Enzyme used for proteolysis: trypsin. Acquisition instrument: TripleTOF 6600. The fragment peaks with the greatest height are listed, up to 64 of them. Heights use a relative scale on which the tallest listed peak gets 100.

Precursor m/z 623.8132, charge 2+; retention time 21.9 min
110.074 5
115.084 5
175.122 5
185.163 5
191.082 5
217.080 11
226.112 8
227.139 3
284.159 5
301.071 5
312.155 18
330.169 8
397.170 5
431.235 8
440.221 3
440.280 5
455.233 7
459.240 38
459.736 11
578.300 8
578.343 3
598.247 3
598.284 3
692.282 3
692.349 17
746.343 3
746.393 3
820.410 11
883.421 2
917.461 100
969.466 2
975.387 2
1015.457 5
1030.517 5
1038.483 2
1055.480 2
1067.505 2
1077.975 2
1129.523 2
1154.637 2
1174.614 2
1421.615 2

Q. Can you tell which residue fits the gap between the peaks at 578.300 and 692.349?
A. The gap equals 114.049 and corresponds to asparagine (N), which has a residue mass of 114.043.

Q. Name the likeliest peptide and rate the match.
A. DTIPQNFQQR
Chance of being right: 99%
Next best: nothing close

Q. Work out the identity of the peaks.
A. 217.080 = b2+, 312.155 = b3-H2O+, 330.169 = b3+, 431.235 = y3+, 459.240 = y7++, 578.300 = y4+, 692.349 = y5+, 820.410 = y6+, 917.461 = y7+, 1055.480 = b9-NH3+